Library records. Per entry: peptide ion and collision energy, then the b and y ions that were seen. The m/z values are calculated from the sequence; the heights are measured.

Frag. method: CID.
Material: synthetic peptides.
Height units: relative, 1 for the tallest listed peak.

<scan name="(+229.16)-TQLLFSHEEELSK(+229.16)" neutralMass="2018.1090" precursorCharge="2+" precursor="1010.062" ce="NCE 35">
<Mz>331.218 376.276 459.276 463.308 528.806 550.793 572.361 576.392 593.327 594.309 657.848 667.843 685.445 705.434 722.370 724.385 778.912 822.428 832.513 834.477 844.956 919.545 963.520 1056.604 1100.578 1185.646 1187.611 1314.689 1334.679 1443.732 1447.763 1556.816 1560.847 1643.848 1688.906</Mz>
<ab>0.16 0.44 0.35 0.27 0.01 0.01 0.58 0.41 0.06 0.05 0.12 0.05 0.86 0.35 0.13 0.04 0.03 0.03 0.78 0.45 0.04 0.42 0.42 0.25 0.70 0.35 1.00 0.20 0.91 0.28 0.37 0.20 0.22 0.14 0.11</ab>
<ann>"b1" "y1" "b2" "y2" "b7++" "y7++" "b3" "y3" "b8++" "y8++" "b9++" "y9++" "b4" "y4" "b10++" "y10++" "b11++" "b12++" "b5" "y5" "y12++" "b6" "y6" "b7" "y7" "b8" "y8" "b9" "y9" "b10" "y10" "b11" "y11" "b12" "y12"</ann>
</scan>

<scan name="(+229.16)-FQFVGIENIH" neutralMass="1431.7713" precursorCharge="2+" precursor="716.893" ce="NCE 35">
<Mz>269.161 377.239 383.204 464.748 505.297 512.246 625.330 652.366 682.352 751.434 781.420 808.456 921.540 928.489 1050.582 1056.547 1164.625 1277.709</Mz>
<ab>0.06 0.03 0.06 0.01 0.08 0.08 0.05 0.14 0.11 0.35 0.04 0.33 0.42 0.04 0.32 0.02 0.46 1.00</ab>
<ann>"y2" "b1" "y3" "y8++" "b2" "y4" "y5" "b3" "y6" "b4" "y7" "b5" "b6" "y8" "b7" "y9" "b8" "b9"</ann>
</scan>

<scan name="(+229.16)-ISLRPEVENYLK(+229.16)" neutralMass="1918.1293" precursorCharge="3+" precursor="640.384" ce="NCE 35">
<Mz>245.184 326.715 343.254 350.239 376.276 398.766 430.286 463.287 489.360 497.792 512.821 543.370 562.313 577.343 610.840 634.364 652.423 688.890 699.471 715.896 745.432 766.466 772.438 788.948 796.524 895.509 925.567 994.577 1024.635 1123.620 1153.678 1220.672 1267.721 1430.784 1543.868</Mz>
<ab>0.02 0.04 0.17 0.17 0.85 0.04 0.09 0.40 0.57 0.04 0.13 0.17 0.09 0.64 0.19 1.00 0.19 0.06 0.17 0.38 0.15 0.45 0.43 0.40 0.02 0.21 0.04 0.15 0.02 0.17 0.04 0.13 0.06 0.04 0.06</ab>
<ann>"y2++" "y3++" "b1" "b4++" "y1" "b5++" "b2" "b6++" "y2" "y6++" "b7++" "b3" "y7++" "b8++" "y8++" "b9++" "y3" "y9++" "b4" "b10++" "y10++" "y4" "b11++" "y11++" "b5" "y5" "b6" "y6" "b7" "y7" "b8" "y8" "b9" "b10" "b11"</ann>
</scan>

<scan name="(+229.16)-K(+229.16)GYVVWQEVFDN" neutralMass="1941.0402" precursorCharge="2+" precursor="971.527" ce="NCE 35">
<Mz>587.428 596.368 644.450 660.397 724.919 751.326 774.453 807.513 847.987 905.501 906.581 937.405 1005.650 1191.729 1319.788 1448.830 1547.899</Mz>
<ab>0.05 0.09 0.01 0.17 1.00 0.02 0.90 0.06 0.31 0.86 0.19 0.03 0.25 0.12 0.05 0.04 0.03</ab>
<ann>"b1" "b6++" "b2" "b7++" "b8++" "y6" "b9++" "b3" "b10++" "b11++" "b4" "y7" "b5" "b6" "b7" "b8" "b9"</ann>
</scan>

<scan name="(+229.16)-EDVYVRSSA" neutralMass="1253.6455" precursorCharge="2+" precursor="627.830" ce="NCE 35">
<Mz>264.119 359.213 420.220 448.727 474.240 496.274 519.289 539.790 573.308 583.306 682.352 736.371 781.420 835.440 896.447</Mz>
<ab>0.01 0.13 0.06 0.19 1.00 0.50 0.16 0.10 0.21 0.24 0.14 0.39 0.99 0.27 0.18</ab>
<ann>"y3" "b1" "y4" "y8++" "b2" "b6++" "y5" "b7++" "b3" "b8++" "y6" "b4" "y7" "b5" "y8"</ann>
</scan>

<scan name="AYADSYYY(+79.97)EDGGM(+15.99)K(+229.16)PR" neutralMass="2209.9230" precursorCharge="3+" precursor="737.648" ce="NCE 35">
<Mz>235.108 272.172 306.145 315.218 417.247 421.172 445.758 503.271 508.204 567.792 629.430 671.267 689.307 770.839 776.465 833.486 834.330 852.371 890.508 895.887 953.400 970.387 988.919 1005.535 1018.913 1070.450 1077.360 1134.578 1321.430</Mz>
<ab>0.09 0.07 0.07 0.01 0.05 0.08 0.18 0.06 0.09 0.11 0.03 0.21 0.62 0.80 0.05 0.04 0.03 0.62 0.08 0.60 0.69 0.08 1.00 0.02 0.06 0.01 0.01 0.02 0.03</ab>
<ann>"b2" "y2" "b3" "y3++" "y5++" "b4" "y6++" "y7++" "b5" "y8++" "y3" "b6" "y9++" "y10++" "y4" "y5" "b7" "y11++" "y6" "y12++" "y13++" "b14++" "y14++" "y7" "b15++" "y15++" "b8" "y8" "b10"</ann>
</scan>

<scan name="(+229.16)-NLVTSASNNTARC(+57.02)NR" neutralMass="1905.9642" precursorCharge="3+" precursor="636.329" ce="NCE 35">
<Mz>289.162 338.669 344.213 389.193 446.214 449.193 457.297 503.236 546.752 556.366 582.270 605.294 625.786 657.413 676.331 725.844 729.897 744.445 782.386 809.912 815.482 866.934 891.421 902.514 1016.557 1130.600</Mz>
<ab>0.06 0.06 0.53 0.06 0.08 0.28 0.97 0.11 0.08 0.89 0.11 0.11 0.17 0.39 0.58 0.44 0.31 0.36 0.78 0.17 0.33 1.00 0.03 0.19 0.14 0.06</ab>
<ann>"y2" "y5++" "b1" "y6++" "y7++" "y3" "b2" "y8++" "y9++" "b3" "y10++" "y4" "y11++" "b4" "y5" "y13++" "b12++" "b5" "y14++" "b13++" "b6" "b14++" "y7" "b7" "b8" "b9"</ann>
</scan>

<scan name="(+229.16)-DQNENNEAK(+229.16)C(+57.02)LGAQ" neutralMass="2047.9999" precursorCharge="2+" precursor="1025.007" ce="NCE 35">
<Mz>345.197 473.256 587.299 716.341 751.386 830.384 831.401 887.943 905.508 916.454 944.427 951.973 976.545 1073.470 1105.587 1144.507 1219.630 1333.673 1462.716 1501.765 1576.759 1661.795 1704.817</Mz>
<ab>0.11 0.04 0.06 0.13 0.26 0.14 0.36 0.46 0.14 0.71 0.09 1.00 0.20 0.22 0.06 0.14 0.07 0.12 0.05 0.07 0.04 0.01 0.07</ab>
<ann>"b1" "b2" "b3" "b4" "b9++" "b5" "b10++" "b11++" "y6" "b12++" "b6" "b13++" "y7" "b7" "y8" "b8" "y9" "y10" "y11" "b9" "y12" "b10" "y13"</ann>
</scan>

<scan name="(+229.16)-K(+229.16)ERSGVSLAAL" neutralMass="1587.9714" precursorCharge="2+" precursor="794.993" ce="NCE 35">
<Mz>437.261 508.816 558.351 587.428 601.867 630.382 658.409 693.927 716.471 717.414 729.446 872.572 873.515 959.604 1002.558 1115.694 1202.726 1315.810 1386.847</Mz>
<ab>0.03 0.04 0.09 0.14 0.17 0.03 0.61 1.00 0.37 0.15 0.95 0.03 0.19 0.01 0.08 0.03 0.02 0.02 0.01</ab>
<ann>"y9++" "b5++" "b6++" "b1" "b7++" "y7" "b8++" "b9++" "b2" "y8" "b10++" "b3" "y9" "b4" "y10" "b6" "b7" "b8" "b9"</ann>
</scan>